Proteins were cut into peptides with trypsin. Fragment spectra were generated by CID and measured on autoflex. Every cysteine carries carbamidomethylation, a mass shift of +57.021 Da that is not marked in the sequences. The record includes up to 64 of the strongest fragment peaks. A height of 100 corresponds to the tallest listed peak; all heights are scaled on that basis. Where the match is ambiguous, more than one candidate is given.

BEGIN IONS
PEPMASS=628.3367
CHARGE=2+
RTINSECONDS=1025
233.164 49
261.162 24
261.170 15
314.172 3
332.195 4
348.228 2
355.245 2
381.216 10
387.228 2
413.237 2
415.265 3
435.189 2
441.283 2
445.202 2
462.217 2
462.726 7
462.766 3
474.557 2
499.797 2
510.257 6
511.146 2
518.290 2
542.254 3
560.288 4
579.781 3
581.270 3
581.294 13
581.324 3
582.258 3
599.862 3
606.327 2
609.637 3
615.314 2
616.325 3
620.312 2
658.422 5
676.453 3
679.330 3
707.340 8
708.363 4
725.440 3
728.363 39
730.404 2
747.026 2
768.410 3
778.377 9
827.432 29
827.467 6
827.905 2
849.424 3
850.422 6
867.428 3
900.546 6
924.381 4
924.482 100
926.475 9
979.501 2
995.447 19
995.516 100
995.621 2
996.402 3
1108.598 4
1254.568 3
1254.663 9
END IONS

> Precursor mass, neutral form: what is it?
Neutral mass = 2 × (m/z − 1.00728) = 1254.659 Da.

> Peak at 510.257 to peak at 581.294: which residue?
The peaks are 71.037 apart, matching alanine (A) with residue mass 71.037.

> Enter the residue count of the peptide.
Number of residues: 11.

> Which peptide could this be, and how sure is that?
FIAPVFAEYAK
Certainty: secure, 99%

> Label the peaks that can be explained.
ion	m/z
y8	924.482
y9	995.516
a2	233.164
y6	728.363
y7	827.432
b2	261.162
y5	581.294
y3	381.216
internal-PVFAEY	707.340
y4	510.257
y10	1108.598
b3	332.195
internal-AEYA	435.189

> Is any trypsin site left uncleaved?
No missed cleavages.

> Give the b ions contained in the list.
b2 and b3.

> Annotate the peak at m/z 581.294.
The annotation at m/z 581.294 is y5, which stands for the last 5 residues (AEYAK), charge 1+.